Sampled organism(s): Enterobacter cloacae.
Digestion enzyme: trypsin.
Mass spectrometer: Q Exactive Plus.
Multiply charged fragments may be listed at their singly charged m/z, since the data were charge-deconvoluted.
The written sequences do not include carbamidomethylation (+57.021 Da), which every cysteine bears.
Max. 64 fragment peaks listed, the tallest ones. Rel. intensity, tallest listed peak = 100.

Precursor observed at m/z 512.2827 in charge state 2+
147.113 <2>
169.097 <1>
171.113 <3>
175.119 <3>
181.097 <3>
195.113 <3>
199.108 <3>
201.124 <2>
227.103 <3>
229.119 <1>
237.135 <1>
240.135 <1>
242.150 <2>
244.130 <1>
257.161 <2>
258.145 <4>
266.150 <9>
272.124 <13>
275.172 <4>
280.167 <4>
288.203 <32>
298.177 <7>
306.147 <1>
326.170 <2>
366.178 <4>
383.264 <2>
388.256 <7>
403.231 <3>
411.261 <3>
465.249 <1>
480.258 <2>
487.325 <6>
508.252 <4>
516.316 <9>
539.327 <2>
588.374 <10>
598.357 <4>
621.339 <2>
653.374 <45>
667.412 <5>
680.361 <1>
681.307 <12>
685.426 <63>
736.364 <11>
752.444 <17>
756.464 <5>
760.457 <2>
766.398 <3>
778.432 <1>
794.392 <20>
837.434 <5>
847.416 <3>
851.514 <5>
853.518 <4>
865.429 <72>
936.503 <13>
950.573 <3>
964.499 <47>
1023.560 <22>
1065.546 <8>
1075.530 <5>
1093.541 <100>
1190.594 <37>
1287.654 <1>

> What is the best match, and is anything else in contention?
GDVVHLDLR
P(correct): 0.99

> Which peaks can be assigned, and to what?
- 175.119: y1 +R
- 288.203: y2 +L
- 403.231: y3 +D
- 516.316: y4 +L
- 653.374: y5 +H
- 752.444: y6 +V
- 851.514: y7 +V
- 272.124: b3 +GDV
- 508.252: b5 +VH
- 621.339: b6 +L
- 736.364: b7 +D
- 244.130: a3
- 480.258: a5
- 1023.560: precursor
- 366.178: int HLD
- 465.249: int VHLD

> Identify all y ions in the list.
y1, y2, y3, y4, y5, y6 and y7.

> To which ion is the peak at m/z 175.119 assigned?
At m/z 175.119 the ion is y1, which denotes the last residue (R), charge 1+.

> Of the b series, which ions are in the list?
b3, b5, b6 and b7.